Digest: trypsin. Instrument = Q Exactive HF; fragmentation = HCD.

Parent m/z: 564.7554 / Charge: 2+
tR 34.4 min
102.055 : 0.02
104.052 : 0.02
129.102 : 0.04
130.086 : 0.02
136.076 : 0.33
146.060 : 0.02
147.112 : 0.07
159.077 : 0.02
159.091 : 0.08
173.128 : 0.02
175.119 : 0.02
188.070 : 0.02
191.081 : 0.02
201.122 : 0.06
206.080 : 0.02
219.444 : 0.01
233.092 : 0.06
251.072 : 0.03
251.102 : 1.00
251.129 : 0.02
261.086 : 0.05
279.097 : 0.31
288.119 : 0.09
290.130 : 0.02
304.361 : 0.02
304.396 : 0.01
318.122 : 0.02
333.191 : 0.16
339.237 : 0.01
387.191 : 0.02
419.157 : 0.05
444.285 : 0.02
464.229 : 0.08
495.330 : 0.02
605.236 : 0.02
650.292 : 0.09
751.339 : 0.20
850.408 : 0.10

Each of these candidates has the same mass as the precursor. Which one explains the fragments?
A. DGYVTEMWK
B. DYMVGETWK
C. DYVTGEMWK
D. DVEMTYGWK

C, that is, DYVTGEMWK. Matched b and y ions per candidate: 3 for A, 4 for B, 7 for C and 2 for D.

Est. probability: 0.99
Labelled peaks:
102.055,E immonium
104.052,M immonium
129.102,y1-H2O
130.086,y1-NH3
136.076,Y immonium
147.112,y1
159.077,int TG
159.091,W immonium
173.128,int VT-CO
201.122,int VT
251.102,a2
261.086,b2-H2O
279.097,b2
288.119,int TGE
333.191,y2
419.157,int TGEM
464.229,y3
650.292,y5
751.339,y6
850.408,y7